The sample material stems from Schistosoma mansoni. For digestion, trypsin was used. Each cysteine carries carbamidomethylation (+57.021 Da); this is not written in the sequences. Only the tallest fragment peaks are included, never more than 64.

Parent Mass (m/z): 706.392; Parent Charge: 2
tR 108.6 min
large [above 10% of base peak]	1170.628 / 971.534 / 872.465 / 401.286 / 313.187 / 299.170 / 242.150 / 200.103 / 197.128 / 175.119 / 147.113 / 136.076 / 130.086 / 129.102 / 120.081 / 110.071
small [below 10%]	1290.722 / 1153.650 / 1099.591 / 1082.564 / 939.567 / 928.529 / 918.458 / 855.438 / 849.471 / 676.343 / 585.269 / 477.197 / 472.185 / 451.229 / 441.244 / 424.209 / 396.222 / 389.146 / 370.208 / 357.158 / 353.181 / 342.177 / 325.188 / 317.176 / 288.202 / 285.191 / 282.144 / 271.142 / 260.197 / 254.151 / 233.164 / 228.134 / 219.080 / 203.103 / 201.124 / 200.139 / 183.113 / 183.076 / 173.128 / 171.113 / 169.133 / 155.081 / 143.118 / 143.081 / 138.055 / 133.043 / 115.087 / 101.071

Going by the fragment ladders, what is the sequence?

The precursor appears at m/z 706.392 with charge 2+; its neutral mass is 1410.769 Da.

The y ions, taken from the C-terminus, build up from water plus a proton (19.018):
y1 175.119: +156.101 = R
y2 288.202: +113.083 = L/I
y3 401.286: +113.084 = L/I
y5 676.343: +275.057 = a gap that fits C(+57.02) + D (order open)
y7 872.465: +196.122 = a gap that fits P + V (order open)
y8 971.534: +99.069 = V
y9 1099.591: +128.057 = Q
y10 1170.628: +71.037 = A
Step from the last y ion to MH+: 241.15 = a gap that fits L/I + Q (order open)

b series, read from the N-terminus, starting from a proton (1.007):
b2 143.081: +142.074 = perhaps A + A
b3 242.150: +99.069 = V
b4 313.187: +71.037 = A
b5 441.244: +128.057 = Q

The steps fix (142.074 Da)VAQV(196.122 Da)(275.057 Da)LLR, where a mass stands for residues that they leave open. Any L could be I.

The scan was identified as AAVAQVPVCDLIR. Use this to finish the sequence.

The gap of 142.074 is AA, calculated 142.074.
The gap of 196.122 is PV, calculated 196.121.
The gap of 275.057 is C(cam)D, calculated 275.058.
Calculated mass 1410.765 Da; observed 1410.769 Da.

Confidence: firm
Peak annotations: y1 175.119; y2 288.202; y3 401.286; y5 676.343; y7 872.465; y8 971.534; y9 1099.591; y10 1170.628; b2 143.081; b3 242.150; b4 313.187; b5 441.244; y7-NH3 855.438; y9-NH3 1082.564; a2 115.087; a4 285.191; int. AV-CO 143.118; int. VP-CO 169.133; int. AV 171.113; int. VP 197.128; int. AQ 200.103; int. QV-CO 200.139; int. QV 228.134; int. VAQ 299.170; int. QVP 325.188; int. PVC 357.158; int. AVAQ 370.208; int. CDL 389.146; int. AQVP 396.222; int. PVCD 472.185; int. PVCDL 585.269; imm(Q) 101.071; imm(C(cam)) 133.043